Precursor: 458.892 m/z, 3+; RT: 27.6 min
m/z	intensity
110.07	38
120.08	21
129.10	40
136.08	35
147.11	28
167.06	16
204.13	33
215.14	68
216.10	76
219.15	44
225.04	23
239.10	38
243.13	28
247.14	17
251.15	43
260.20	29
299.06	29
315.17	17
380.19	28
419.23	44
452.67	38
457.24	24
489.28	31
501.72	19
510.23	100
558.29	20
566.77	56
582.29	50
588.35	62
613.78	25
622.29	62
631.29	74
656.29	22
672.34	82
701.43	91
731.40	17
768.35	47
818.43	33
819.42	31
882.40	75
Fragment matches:
mz,ion
147.11,y1
204.13,y2
419.23,y4
582.29,y5
768.35,y7
882.40,y8
510.23,y9(2+)
566.77,y10(2+)
631.29,y11(2+)
243.13,b2
247.14,b4(2+)
129.10,y1-H2O
315.17,y3-NH3
501.72,y9-NH3(2+)
622.29,y11-H2O(2+)
215.14,a2
216.10,internal SQ
251.15,internal LH
380.19,internal ELH
110.07,imm H
136.08,imm Y
Leading candidate: IELHNGEYSQGK, 0.99
Calculated monoisotopic mass: 1373.6575 Da
Intensity explained: 59%
Cleavages seen: 9 of 11
Taxon: Homo sapiens
Measured neutral mass: 1373.654 Da

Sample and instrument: Sample from Homo sapiens. Fragmentation method: HCD.